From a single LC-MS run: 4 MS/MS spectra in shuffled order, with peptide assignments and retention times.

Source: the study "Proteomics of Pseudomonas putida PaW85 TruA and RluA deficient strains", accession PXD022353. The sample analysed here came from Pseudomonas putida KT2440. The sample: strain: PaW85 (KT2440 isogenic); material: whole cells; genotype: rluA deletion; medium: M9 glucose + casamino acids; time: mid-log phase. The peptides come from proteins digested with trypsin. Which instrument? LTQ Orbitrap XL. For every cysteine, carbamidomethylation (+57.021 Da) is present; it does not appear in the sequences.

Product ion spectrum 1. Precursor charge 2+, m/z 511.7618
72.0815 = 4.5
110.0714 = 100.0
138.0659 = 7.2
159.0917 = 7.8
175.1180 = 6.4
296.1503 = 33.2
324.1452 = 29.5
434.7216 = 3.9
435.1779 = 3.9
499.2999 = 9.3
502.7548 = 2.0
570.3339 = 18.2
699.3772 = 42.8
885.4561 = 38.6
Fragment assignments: y1 +R (175.12), y4 +PVQ (499.30), y5 +A (570.33), y6 +E (699.38), y7 +W (885.46), b2 +HW (324.15), y7-NH3²⁺ (434.72), b3-H2O (435.18), a2 (296.15), precursor-H2O²⁺ (502.75), imm. V (72.08), imm. H (110.07), imm. W (159.09)
Call: HWEAPVQR - almost certain
Eluted at 55.3 min

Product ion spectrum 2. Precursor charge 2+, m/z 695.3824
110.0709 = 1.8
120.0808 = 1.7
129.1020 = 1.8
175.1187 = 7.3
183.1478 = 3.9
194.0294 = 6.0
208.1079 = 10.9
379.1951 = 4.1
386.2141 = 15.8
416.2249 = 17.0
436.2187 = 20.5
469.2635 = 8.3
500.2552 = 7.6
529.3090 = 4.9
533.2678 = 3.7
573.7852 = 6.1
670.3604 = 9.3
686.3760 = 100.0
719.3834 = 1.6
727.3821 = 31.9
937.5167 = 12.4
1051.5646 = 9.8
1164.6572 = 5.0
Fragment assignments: y1 +R (175.12), y3 +PN (386.21), y4 +N (500.26), y6 +GI (670.36), y7 +G (727.38), y9 +PL (937.52), y9²⁺ (469.26), y11 +GG (1051.56), y12 +L (1164.66), b2-H2O (208.11), b4-NH3 (379.20), b5-NH3 (436.22), b6-NH3 (533.27), precursor-H2O²⁺ (686.38)
Call: QPLGGPLGGINPNR - almost certain
Eluted at 120.9 min

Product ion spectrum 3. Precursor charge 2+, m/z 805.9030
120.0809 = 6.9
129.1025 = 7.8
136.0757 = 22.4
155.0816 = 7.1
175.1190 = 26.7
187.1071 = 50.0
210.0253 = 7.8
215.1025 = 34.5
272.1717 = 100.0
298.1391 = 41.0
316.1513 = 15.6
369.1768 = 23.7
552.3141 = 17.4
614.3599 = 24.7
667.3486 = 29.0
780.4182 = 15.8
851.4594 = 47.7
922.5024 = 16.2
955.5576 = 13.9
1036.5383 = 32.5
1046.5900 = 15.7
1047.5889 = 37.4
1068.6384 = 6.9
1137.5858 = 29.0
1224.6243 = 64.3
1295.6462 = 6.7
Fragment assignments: y1 +R (175.12), y4 +YLT (552.31), y5 +D (667.35), y6 +L (780.42), y7 +A (851.46), y8 +A (922.50), y9 +N (1036.54), y10 +T (1137.59), y11 +S (1224.62), y12 +A (1295.65), b2 +DV (215.10), b3 +T (316.15), b3-H2O (298.14), b4-H2O (369.18), a2 (187.11), imm. Y (136.08)
Call: DVTASTNAALDYLTR - almost certain
Eluted at 177.1 min

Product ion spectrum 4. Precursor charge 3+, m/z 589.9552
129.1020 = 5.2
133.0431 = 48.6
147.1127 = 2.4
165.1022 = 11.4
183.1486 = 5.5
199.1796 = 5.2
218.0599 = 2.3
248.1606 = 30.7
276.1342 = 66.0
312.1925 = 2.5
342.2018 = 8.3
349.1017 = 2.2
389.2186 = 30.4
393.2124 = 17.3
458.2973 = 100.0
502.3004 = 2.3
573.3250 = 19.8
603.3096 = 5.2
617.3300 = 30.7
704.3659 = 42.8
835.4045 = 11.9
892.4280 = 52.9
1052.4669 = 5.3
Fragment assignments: y1 +K (147.11), y2 +T (248.16), y4 +PI (458.30), y5 +D (573.33), y6 +M (704.37), y7 +M (835.40), y8 +G (892.43), y9 +C (1052.47), b2 +FQ (276.13), b3 +I (389.22), b4 +I (502.30), b5 +D (617.33), y1-H2O (129.10), internal CG (218.06), internal PIT (312.19), internal IID (342.20), internal CGM (349.10), imm. C(cam) (133.04)
Call: FQIIDVCGMMDPITK - almost certain
Eluted at 213.0 min